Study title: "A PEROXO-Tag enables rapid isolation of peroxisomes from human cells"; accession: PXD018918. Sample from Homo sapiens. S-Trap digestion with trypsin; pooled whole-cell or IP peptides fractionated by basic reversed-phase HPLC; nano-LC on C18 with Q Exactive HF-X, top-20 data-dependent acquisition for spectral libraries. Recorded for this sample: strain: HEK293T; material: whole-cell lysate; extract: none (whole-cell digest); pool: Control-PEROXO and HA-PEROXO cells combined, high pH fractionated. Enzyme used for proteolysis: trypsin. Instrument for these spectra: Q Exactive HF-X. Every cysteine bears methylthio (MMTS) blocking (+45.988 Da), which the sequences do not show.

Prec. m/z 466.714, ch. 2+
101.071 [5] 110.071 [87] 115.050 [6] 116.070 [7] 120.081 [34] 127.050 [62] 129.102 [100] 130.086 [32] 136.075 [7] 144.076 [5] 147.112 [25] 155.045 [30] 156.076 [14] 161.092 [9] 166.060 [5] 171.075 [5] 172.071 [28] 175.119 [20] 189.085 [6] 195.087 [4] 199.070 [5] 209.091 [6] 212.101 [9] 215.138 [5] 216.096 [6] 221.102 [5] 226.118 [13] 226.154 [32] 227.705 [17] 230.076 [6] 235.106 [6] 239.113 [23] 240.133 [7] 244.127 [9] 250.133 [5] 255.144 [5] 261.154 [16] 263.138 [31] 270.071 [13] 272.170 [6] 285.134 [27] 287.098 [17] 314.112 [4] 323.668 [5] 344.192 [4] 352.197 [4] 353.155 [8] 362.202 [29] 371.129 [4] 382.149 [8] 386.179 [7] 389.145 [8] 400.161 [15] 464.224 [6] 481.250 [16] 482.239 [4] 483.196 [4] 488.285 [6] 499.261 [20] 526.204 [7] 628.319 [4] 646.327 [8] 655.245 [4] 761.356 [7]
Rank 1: GNDFHTNK
Match probability: 0.99
Mods: none
Molecular formula: C39H57N13O14
Bond coverage: 6 of 7
Order not fixed by the main ion series: G1-N2
Annotation: y1+ = 147.112, y2+ = 261.154, y3+ = 362.202, y4+ = 499.261, y4++ = 250.133, y5+ = 646.327, y5++ = 323.668, y6+ = 761.356, b2+ = 172.071, b3+ = 287.098, y1-H2O+ = 129.102, y1-NH3+ = 130.086, y2-NH3+ = 244.127, y3-H2O+ = 344.192, y4-H2O+ = 481.250, y4-NH3+ = 482.239, y5-H2O+ = 628.319, b2-NH3+ = 155.045, b3-NH3+ = 270.071, b6-NH3+ = 655.245, a2+ = 144.076, int. TN = 216.096, int. HT-H2O = 221.102, int. ND = 230.076, int. HT = 239.113, int. FH = 285.134, int. HTN = 353.155, int. FHT = 386.179, int. DFH = 400.161, Imm-H = 110.071, Imm-F = 120.081